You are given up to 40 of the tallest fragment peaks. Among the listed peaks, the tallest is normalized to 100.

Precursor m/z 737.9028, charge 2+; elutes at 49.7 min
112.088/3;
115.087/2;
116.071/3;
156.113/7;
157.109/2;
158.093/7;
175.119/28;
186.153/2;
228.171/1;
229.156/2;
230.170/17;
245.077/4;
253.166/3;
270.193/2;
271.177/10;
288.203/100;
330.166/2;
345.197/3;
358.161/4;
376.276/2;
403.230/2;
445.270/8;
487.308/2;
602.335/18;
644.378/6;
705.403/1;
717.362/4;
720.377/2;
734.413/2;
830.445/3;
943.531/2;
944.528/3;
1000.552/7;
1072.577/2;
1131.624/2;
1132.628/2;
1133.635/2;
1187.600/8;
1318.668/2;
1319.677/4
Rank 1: (tmt)-DSP(ox)TVVVEDLR (medium)
Ion assignments:
112.088/3 R-NH3 immonium;
115.087/2 ?;
116.071/3 ?;
156.113/7 ?;
157.109/2 y(1)-H2O;
158.093/7 y(1)-NH3;
175.119/28 y(1);
186.153/2 ?;
228.171/1 ?;
229.156/2 ?;
230.170/17 tag ion;
245.077/4 internal ED;
253.166/3 ?;
270.193/2 y(2)-H2O;
271.177/10 y(2)-NH3;
288.203/100 y(2);
330.166/2 ?;
345.197/3 b(1);
358.161/4 internal EDL;
376.276/2 ?;
403.230/2 y(3);
445.270/8 ?;
487.308/2 ?;
602.335/18 ?;
644.378/6 ?;
705.403/1 ?;
717.362/4 ?;
720.377/2 ?;
734.413/2 ?;
830.445/3 ?;
943.531/2 b(7);
944.528/3 ?;
1000.552/7 ?;
1072.577/2 b(8);
1131.624/2 ?;
1132.628/2 ?;
1133.635/2 ?;
1187.600/8 b(9);
1318.668/2 ?;
1319.677/4 ?

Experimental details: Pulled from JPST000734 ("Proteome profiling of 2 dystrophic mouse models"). The sample was obtained from Mus musculus. Conditions of this sample: strain: C57BL/6 background; material: tibialis anterior muscle; health: mixed: healthy and Duchenne muscular dystrophy models; time: 80 weeks of age; multiplexed genotypes: wild type, mdx, mdx52 (3 mice each); fraction: IEF fraction 01. The enzyme used for digestion was trypsin. Acquisition details: instrument Q Exactive, fragmentation HCD.